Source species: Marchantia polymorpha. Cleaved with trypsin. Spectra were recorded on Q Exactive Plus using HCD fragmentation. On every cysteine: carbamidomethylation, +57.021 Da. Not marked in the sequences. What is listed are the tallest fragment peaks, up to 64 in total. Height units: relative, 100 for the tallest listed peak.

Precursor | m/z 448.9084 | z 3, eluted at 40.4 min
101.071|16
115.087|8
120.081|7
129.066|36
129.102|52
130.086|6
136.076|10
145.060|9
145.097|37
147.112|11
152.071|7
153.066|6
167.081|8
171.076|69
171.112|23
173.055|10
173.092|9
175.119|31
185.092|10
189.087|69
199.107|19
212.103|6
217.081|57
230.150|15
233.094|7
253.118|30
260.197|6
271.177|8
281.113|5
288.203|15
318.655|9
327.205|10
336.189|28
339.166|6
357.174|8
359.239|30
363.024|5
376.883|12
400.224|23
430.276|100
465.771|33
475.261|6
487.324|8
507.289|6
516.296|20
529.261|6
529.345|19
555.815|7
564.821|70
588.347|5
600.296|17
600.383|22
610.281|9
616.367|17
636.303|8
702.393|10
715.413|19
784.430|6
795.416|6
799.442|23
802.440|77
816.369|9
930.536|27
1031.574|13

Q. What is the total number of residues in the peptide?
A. The peptide is 13 residues long.

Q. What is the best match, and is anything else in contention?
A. TDPTKSDAVAALR - 99%

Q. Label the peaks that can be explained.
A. 171.112 internal-AV; 175.119 y1; 189.087 a2; 199.107 internal-PT; 217.081 b2; 230.150 internal-TK; 271.177 y2-NH3; 288.203 y2; 327.205 internal-PTK; 357.174 internal-DAVA; 359.239 y3; 376.883 y11^3; 430.276 y4; 465.771 y9^2; 507.289 y10-H2O^2; 516.296 y10^2; 529.261 b11^2; 529.345 y5; 555.815 y11-H2O^2; 564.821 y11^2; 600.296 internal-PTKSDA; 600.383 y6; 715.413 y7; 784.430 y8-H2O; 802.440 y8; 816.369 b8; 930.536 y9; 1031.574 y10